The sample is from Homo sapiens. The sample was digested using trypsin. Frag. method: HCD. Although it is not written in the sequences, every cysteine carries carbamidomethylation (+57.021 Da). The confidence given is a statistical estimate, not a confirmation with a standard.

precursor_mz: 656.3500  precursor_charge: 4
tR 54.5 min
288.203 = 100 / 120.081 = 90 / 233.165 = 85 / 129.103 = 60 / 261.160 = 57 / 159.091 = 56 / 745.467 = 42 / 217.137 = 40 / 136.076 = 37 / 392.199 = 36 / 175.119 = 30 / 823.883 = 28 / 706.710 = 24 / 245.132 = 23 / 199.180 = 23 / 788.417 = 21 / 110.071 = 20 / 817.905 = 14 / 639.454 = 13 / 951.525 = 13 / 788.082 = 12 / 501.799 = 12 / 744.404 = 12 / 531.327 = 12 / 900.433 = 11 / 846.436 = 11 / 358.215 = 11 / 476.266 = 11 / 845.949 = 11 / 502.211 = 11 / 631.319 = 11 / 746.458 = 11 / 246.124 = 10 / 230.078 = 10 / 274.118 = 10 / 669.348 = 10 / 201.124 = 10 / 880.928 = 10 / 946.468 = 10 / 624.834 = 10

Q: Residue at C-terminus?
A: It is arginine (R).

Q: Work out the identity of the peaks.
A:
* 175.119 = y1
* 288.203 = y2
* 531.327 = y4
* 501.799 = y9 2+
* 624.834 = y11 2+
* 817.905 = y14 2+
* 946.468 = y16 2+
* 631.319 = y16 3+
* 706.710 = y18 3+
* 744.404 = y19 3+
* 788.082 = y20 3+
* 261.160 = b2
* 392.199 = b3
* 880.928 = b15-H2O 2+
* 233.165 = a2
* 201.124 = int(TV)
* 217.137 = int(ML-CO)
* 245.132 = int(ML)
* 358.215 = int(MLL)
* 120.081 = Imm-F
* 788.417 = y20 3+ iso1

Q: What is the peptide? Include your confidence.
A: LFMLLLEKEEQMDGTVTLKDLR
Assignment confidence: 90%

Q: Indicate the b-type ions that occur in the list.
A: b2 and b3.

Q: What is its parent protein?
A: DNA damage-binding protein 1 (DDB1, Q16531), residues 280 to 301.